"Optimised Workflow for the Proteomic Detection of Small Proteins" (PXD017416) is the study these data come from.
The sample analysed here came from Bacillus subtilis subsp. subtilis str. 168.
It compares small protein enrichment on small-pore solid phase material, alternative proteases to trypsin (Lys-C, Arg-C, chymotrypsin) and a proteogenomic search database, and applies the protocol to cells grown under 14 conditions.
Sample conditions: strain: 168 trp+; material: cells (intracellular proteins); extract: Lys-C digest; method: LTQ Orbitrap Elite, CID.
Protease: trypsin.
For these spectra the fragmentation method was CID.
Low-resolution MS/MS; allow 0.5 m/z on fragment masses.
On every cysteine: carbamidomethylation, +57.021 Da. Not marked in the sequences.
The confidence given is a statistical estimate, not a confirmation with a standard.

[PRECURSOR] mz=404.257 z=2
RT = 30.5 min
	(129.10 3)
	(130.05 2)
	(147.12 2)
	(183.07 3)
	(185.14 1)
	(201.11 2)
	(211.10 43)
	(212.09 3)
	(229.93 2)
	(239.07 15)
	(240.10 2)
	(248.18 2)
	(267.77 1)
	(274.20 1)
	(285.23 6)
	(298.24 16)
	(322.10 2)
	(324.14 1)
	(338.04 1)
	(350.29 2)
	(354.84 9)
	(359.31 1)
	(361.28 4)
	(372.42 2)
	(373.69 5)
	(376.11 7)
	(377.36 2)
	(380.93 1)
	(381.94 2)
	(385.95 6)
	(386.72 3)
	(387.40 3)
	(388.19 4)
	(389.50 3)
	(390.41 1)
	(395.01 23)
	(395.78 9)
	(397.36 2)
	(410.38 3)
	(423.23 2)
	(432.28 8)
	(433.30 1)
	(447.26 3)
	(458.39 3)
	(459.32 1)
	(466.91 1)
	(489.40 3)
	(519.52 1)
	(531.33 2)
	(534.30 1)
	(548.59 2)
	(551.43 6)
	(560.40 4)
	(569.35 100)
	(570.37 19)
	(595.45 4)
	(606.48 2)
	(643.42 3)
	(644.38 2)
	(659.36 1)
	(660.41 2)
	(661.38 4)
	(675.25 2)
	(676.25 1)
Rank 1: (+26)-VIHALTK
How sure: leaning
Other contenders: none
Precursor neutral mass: 806.499 Da
Explained peaks: y5 = 569.35, a2 = 211.10, prec-H2O++ = 395.01, y5 iso1 = 570.37, b2 = 239.07, y4 = 432.28, y5++ = 285.23, b6 = 661.38, b5 = 560.40, y3 = 361.28, b4 = 447.26, b6-H2O = 643.42, y1-H2O = 129.10, y2 = 248.18, y4 iso1 = 433.30